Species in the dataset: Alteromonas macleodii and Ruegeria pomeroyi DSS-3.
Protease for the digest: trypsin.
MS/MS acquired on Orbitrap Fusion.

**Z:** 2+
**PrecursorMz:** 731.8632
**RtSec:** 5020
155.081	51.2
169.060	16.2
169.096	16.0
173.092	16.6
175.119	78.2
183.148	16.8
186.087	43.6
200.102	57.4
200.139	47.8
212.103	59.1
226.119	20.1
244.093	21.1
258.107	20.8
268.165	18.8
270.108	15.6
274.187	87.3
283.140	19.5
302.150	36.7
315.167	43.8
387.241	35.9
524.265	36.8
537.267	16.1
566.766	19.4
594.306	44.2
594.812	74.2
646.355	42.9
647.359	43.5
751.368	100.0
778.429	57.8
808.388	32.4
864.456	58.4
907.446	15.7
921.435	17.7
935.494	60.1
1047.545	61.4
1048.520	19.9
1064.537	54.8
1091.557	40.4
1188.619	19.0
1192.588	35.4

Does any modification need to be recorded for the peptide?
No, there is none to report.

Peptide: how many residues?
Length: 15 residues.

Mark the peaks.
175.119 is y1, 274.187 is y2, 751.368 is y7, 864.456 is y8, 935.494 is y9, 1064.537 is y10, 1192.588 is y11, 200.102 is b3

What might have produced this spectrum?
- AAGAQEALGASFDVR | 90%

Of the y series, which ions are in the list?
y1, y2, y7, y8, y9, y10 and y11.

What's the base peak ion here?
You are looking at y7 at m/z 751.368, which corresponds to the last 7 residues (GASFDVR), charge 1+.

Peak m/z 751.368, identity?
The identity of the m/z 751.368 peak is y7: the last 7 residues (GASFDVR), charge 1+.